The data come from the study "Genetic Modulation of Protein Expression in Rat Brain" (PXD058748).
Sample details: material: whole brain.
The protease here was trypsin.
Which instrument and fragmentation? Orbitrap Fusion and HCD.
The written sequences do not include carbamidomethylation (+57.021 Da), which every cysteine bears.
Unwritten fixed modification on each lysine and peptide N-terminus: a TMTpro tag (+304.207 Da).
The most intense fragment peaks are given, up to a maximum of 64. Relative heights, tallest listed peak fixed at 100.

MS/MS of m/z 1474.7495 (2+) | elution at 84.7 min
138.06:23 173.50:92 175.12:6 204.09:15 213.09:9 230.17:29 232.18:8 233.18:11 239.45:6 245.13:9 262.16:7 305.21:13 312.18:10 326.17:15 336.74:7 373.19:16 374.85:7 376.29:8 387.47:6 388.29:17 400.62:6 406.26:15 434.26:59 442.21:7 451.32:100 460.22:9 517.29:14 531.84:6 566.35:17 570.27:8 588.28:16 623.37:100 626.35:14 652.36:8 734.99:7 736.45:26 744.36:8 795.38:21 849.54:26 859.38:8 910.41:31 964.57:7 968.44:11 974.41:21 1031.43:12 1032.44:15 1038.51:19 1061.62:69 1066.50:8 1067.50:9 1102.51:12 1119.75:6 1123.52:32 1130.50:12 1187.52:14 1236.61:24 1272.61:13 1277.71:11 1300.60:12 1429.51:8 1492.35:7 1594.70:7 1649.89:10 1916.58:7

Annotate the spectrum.
451.32 = y1 +K, 566.35 = y2 +D, 623.37 = y3 +G, 736.45 = y4 +I, 849.54 = y5 +L, 964.57 = y6 +D, 1061.62 = y7 +P, 434.26 = b1 +E, 744.36 = b3 +M(+15.99)Y, 859.38 = b4 +D, 974.41 = b5 +D, 1031.43 = b6 +G, 1130.50 = b7 +V, 1187.52 = b8 +G, 1300.60 = b9 +L, 517.29 = b2-CH4SO, 795.38 = b4-CH4SO, 910.41 = b5-CH4SO, 1066.50 = b7-CH4SO, 1123.52 = b8-CH4SO, 1236.61 = b9-CH4SO, 406.26 = a1, 1102.51 = a7, 1272.61 = a9, 213.09 = int(PD), 245.13 = int(PF), 326.17 = int(PDL), 373.19 = int(PFQ), 460.22 = int(PFQS), 588.28 = int(PFQSQ), 305.21 = tag ion, 1032.44 = b6 isotope, 1067.50 = b7-CH4SO isotope

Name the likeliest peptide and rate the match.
{"EM(+15.99)YDDGVGLPFQSQPDLIGDK": "very high, 99%"}

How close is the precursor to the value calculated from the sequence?
The expected m/z is 1474.7458, making the error +2.5 ppm.